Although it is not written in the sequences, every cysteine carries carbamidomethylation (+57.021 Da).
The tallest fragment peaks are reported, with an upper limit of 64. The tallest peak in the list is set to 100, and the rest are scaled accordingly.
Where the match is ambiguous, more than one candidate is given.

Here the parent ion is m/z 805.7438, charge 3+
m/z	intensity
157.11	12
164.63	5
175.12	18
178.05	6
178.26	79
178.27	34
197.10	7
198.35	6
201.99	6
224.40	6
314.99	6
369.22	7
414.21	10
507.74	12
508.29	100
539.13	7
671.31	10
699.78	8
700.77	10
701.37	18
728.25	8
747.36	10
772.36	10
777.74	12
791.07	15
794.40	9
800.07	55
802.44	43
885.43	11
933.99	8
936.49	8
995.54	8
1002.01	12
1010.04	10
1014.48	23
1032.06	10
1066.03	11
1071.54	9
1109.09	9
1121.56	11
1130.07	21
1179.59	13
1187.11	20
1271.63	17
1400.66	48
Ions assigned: 175.12 = y(1) +R | 802.44 = y(7) | 508.29 = y(9)^2 +GR | 701.37 = y(13)^2 | 1066.03 = y(20)^2 | 1130.07 = y(21)^2 +Q | 414.21 = b(3) +RQE | 671.31 = b(6) +GAE | 772.36 = b(7) +T | 885.43 = b(8) +L | 1014.48 = b(9) +E | 507.74 = b(9)^2 | 1400.66 = b(13) | 157.11 = y(1)-H2O | 1271.63 = y(12)-NH3 | 1121.56 = y(21)-NH3^2 | 800.07 = precursor-NH3^3
Assignment: RQEGAETLELSADGRPVTTQTR, probability 90%
Formula: C98H167N33O38; Theoretical neutral mass: 2414.2150 Da; Precursor mass error: -2.2 ppm; Share of listed intensity explained: 55%; Cleavages seen: 10 of 21; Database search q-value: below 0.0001; Protein: Vesicular glutamate transporter 1 (SLC17A7, A0A0A0MUK5); Neutral mass: 2414.210 Da

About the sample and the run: Protease for the digest: trypsin. These are HCD spectra acquired on Orbitrap Fusion Lumos.